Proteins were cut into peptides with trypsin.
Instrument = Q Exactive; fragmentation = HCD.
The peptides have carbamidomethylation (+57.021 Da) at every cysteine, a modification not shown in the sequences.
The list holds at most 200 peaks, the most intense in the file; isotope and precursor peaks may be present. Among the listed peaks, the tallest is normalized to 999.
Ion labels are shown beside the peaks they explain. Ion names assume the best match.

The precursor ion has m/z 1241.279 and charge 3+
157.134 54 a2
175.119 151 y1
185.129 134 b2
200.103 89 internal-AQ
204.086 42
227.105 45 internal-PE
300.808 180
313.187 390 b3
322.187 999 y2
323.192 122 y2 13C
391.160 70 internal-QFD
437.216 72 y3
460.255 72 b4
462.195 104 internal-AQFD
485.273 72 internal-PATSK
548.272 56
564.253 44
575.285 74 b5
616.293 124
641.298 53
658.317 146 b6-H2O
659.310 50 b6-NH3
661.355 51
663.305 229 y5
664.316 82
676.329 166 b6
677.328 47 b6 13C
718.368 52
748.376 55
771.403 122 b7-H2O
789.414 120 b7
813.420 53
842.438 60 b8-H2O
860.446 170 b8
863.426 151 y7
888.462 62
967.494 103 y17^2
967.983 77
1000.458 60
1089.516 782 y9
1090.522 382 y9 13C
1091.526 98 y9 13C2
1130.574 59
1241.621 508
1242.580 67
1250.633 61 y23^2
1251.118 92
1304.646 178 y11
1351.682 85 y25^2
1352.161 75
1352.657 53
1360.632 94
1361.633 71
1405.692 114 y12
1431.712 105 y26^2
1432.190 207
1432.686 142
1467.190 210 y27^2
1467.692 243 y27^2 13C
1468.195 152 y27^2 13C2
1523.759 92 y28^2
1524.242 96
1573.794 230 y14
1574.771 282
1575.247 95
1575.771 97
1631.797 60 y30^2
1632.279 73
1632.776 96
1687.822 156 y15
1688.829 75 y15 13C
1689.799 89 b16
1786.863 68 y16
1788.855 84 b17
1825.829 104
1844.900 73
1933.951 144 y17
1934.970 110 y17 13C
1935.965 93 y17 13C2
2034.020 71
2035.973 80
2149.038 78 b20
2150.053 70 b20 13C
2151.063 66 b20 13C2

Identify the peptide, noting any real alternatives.
LAQFDTLACTTGSSVHVFVNPATSKPESLPEDFR
Confidence in the match: 99%

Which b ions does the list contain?
b2, b3, b4, b5, b6, b7, b8, b16, b17 and b20.

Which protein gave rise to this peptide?
Thioesterase superfamily member 7 (Them7, A0A0G2JYZ9), residues 180 to 213.

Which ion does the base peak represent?
m/z 322.187 is y2: the last 2 residues (FR), charge 1+.